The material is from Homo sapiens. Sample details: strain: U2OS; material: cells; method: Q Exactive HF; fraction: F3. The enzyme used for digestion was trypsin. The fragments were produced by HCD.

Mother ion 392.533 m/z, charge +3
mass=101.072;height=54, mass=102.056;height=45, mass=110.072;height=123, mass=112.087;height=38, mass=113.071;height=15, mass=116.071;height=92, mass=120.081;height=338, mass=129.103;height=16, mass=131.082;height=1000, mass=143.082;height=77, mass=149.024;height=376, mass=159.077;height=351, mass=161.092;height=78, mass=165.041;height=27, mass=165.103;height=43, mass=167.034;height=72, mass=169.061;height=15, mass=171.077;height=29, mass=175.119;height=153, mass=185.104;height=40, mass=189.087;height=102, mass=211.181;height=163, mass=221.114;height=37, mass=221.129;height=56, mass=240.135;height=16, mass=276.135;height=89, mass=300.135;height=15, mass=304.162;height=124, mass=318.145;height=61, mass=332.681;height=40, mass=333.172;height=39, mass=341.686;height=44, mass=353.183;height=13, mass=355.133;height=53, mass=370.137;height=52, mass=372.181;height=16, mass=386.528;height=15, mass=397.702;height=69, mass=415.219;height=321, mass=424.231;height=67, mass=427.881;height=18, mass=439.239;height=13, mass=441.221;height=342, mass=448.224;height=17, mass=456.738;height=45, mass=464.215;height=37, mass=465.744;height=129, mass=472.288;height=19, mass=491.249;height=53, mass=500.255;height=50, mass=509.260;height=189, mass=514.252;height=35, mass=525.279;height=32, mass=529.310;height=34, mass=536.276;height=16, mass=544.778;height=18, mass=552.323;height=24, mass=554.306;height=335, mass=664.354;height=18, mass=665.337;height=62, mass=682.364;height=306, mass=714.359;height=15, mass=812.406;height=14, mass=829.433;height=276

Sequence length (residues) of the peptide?
10 residues.

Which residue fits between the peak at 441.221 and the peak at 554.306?
For a gap of 113.085, the match is leucine or isoleucine (L/I), with residue mass 113.084.

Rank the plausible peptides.
1) SASTFQIHER [99%]

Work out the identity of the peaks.
ion	m/z
a2	131.082
b2	159.077
y3	441.221
immonium F	120.081
y4	554.306
y6(2+)	415.219
y5	682.364
y6	829.433
y8(2+)	509.260
y1	175.119
y7(2+)	465.744
y2	304.162
immonium H	110.072
internal ST	189.087
internal FQ	276.135
internal ST-28	161.092
y5-17	665.337
immonium Q	101.072
y8-18(2+)	500.255
immonium E	102.056
y7-18(2+)	456.738
y5(2+)	341.686
y5-18(2+)	332.681
y5-17(2+)	333.172
immonium R-17	112.087
y3(2+)	221.114
internal STFQ	464.215
internal ST-18	171.077
y5-18	664.354
y9(2+)	544.778
precursor-18(3+)	386.528
y6-17	812.406

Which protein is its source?
Zinc finger protein 136 (ZNF136, P52737), residues 347 to 356.

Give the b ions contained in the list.
b2.